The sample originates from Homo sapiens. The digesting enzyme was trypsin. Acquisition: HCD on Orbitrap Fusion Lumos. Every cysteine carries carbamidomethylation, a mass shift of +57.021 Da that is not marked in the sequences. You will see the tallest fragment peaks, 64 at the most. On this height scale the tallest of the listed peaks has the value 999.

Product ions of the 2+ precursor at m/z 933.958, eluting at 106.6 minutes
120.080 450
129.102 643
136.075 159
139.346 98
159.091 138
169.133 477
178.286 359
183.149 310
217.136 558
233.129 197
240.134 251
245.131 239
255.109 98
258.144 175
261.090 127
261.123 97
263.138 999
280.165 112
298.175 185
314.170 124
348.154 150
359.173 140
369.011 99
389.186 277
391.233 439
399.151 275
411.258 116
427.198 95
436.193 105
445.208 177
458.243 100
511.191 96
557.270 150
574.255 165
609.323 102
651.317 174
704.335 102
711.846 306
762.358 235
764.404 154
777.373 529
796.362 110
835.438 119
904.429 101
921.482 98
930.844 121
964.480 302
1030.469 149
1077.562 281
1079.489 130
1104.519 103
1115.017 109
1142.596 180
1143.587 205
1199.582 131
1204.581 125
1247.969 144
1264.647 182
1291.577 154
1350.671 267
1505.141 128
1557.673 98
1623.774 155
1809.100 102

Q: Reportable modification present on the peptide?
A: No, none to report.

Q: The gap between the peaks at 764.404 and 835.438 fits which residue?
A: The observed gap, 71.034, agrees with the residue mass of alanine (A), 71.037.

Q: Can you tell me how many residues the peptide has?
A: The peptide has 16 residues.

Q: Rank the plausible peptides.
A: LMNGTSWIEALMEKPF - 0.99

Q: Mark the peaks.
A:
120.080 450 imm F
129.102 643 ?
136.075 159 ?
139.346 98 ?
159.091 138 imm W
169.133 477 ?
178.286 359 ?
183.149 310 ?
217.136 558 a2
233.129 197 ?
240.134 251 ?
245.131 239 b2
255.109 98 ?
258.144 175 ?
261.090 127 ?
261.123 97 ?
263.138 999 y2
280.165 112 ?
298.175 185 ?
314.170 124 internal-IEA
348.154 150 ?
359.173 140 b3
369.011 99 ?
389.186 277 internal-MEK
391.233 439 y3
399.151 275 ?
411.258 116 ?
427.198 95 ?
436.193 105 ?
445.208 177 internal-EALM
458.243 100 ?
511.191 96 ?
557.270 150 ?
574.255 165 ?
609.323 102 ?
651.317 174 y5
704.335 102 ?
711.846 306 ?
762.358 235 ?
764.404 154 y6
777.373 529 ?
796.362 110 ?
835.438 119 y7
904.429 101 ?
921.482 98 ?
930.844 121 ?
964.480 302 y8
1030.469 149 ?
1077.562 281 y9
1079.489 130 ?
1104.519 103 ?
1115.017 109 ?
1142.596 180 ?
1143.587 205 ?
1199.582 131 b11-NH3
1204.581 125 ?
1247.969 144 ?
1264.647 182 ?
1291.577 154 ?
1350.671 267 y11
1505.141 128 ?
1557.673 98 ?
1623.774 155 ?
1809.100 102 ?

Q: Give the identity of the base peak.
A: Identity of m/z 263.138: y2 - the last 2 residues (PF), charge 1+.

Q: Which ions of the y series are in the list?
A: y2, y3, y5, y6, y7, y8, y9 and y11.

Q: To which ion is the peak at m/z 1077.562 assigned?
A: The ion observed at m/z 1077.562 is y9. It represents the last 9 residues (IEALMEKPF), charge 1+.